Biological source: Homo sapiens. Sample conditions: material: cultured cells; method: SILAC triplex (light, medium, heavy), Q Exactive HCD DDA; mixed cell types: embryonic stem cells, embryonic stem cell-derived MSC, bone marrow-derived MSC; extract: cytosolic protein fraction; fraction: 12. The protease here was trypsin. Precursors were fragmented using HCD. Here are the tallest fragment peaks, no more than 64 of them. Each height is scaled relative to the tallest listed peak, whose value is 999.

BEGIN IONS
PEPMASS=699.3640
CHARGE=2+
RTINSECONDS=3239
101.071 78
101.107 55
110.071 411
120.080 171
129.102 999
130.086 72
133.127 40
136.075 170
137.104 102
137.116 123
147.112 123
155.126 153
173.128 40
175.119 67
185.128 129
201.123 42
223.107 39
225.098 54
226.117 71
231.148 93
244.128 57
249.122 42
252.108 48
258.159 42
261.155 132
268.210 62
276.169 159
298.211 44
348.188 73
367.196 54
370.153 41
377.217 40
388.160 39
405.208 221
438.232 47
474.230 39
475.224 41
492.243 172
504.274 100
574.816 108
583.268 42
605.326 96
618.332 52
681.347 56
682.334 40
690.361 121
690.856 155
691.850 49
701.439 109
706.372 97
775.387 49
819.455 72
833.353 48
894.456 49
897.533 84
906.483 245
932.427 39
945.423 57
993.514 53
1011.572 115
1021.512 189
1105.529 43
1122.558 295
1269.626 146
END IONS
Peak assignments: a(1) = 101.107, Imm-F = 120.080, y(1)-H2O = 129.102, y(1)-NH3 = 130.086, y(1) = 147.112, internal-SL-CO = 173.128, internal-SL = 201.123, y(2)-NH3 = 244.128, internal-FT = 249.122, b(2)-H2O = 258.159, y(2) = 261.155, b(2) = 276.169, y(3) = 348.188, b(3) = 377.217, y(4) = 405.208, b(4)-H2O = 474.230, b(4)-NH3 = 475.224, b(4) = 492.243, y(5) = 504.274, y(6) = 605.326, precursor-H2O++ = 690.361, precursor-NH3++ = 690.856, y(7) = 706.372, b(7)-H2O = 775.387, y(8) = 819.455, b(8) = 894.456, y(9) = 906.483, b(9) = 993.514, y(10) = 1021.512, y(11)-NH3 = 1105.529, y(11) = 1122.558, y(12) = 1269.626
Potential peptides:
1. KFTN[+0.9840]SLTTVGSNK, probability 0.99
Modified residues: deamidation on N4
Mass error: -4.5 ppm
Share of listed intensity explained: 61%
Cleavages seen: 12 of 12
Source protein: Protein NOXP20 (FAM114A1, Q8IWE2)
Neutral mass: 1396.713 Da